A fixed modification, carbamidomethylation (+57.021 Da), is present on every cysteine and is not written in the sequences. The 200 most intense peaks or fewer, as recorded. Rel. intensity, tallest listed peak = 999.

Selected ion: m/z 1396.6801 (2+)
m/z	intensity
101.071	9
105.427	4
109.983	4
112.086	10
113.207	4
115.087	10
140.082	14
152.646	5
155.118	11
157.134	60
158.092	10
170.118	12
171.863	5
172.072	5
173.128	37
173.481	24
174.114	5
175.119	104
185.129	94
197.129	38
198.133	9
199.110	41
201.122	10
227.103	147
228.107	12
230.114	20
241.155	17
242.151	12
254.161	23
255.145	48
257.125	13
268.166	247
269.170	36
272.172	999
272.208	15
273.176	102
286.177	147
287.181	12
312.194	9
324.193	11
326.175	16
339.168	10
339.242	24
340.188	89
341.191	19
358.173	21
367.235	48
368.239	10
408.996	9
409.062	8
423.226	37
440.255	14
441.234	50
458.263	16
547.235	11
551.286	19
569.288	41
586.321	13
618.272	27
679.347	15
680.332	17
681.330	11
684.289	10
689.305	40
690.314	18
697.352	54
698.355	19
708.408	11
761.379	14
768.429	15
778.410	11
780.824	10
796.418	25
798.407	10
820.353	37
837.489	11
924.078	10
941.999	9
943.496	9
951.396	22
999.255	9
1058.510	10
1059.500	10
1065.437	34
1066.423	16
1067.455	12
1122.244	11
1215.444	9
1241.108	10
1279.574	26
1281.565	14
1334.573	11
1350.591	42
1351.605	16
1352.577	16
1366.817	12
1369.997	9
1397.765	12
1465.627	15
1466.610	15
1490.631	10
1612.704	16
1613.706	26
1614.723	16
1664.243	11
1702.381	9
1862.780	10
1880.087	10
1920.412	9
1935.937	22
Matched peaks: 175.119: y1; 272.172: y2; 547.235: y4; 618.272: y5; 689.305: y6; 820.353: y7; 951.396: y8; 1065.437: y9; 1279.574: y10; 1350.591: y11; 1465.627: y12; 1612.704: y13; 185.129: b2; 286.177: b3; 158.092: y1-NH3; 254.161: y2-H2O; 255.145: y2-NH3; 268.166: b3-H2O; 367.235: b4-H2O; 157.134: a2; 173.128: int TV-CO; 197.129: int VP; 199.110: int PE-CO; 201.122: int TV; 227.103: int PE; 230.114: int TQ; 257.125: int QQ; 326.175: int VPE; 340.188: int PEL; 358.173: int TQQ; 441.234: int PELT; 697.352: int PELTQQ; 101.071: immonium Q; 112.086: immonium R-NH3; 198.133: int VP iso1; 228.107: int PE iso1; 269.170: b3-H2O iso1; 273.176: y2 iso1; 287.181: b3 iso1; 341.191: int PEL iso1; 368.239: b4-H2O iso1; 690.314: y6 iso1; 698.355: int PELTQQ iso1; 1351.605: y11 iso1; 1613.706: y13 iso1
Rank 1: ALTVPELTQQVFDAK[+86.0368]NMMAACDPR (0.90)
PTMs: hydroxyisobutyrylation on K15
Molecular formula: C119H194N32O39S3
Precursor error: +4.1 ppm
Share of listed intensity explained: 78%
Source protein: Tubulin beta-5 chain (Tubb5, P99024)
Location: 283-306
Species: Mus musculus
Neutral mass: 2791.346 Da
Stretches of unproven order: A1-L2, V4-V11, C21-D22

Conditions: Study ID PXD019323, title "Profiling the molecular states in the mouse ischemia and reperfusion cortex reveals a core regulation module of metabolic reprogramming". The specimen is from Mus musculus. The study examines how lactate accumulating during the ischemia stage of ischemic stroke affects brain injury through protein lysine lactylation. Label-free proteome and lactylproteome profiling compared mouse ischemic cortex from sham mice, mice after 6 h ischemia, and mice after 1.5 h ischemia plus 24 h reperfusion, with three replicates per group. The digestion used trypsin. Instrument: Q Exactive Plus; fragmentation: HCD.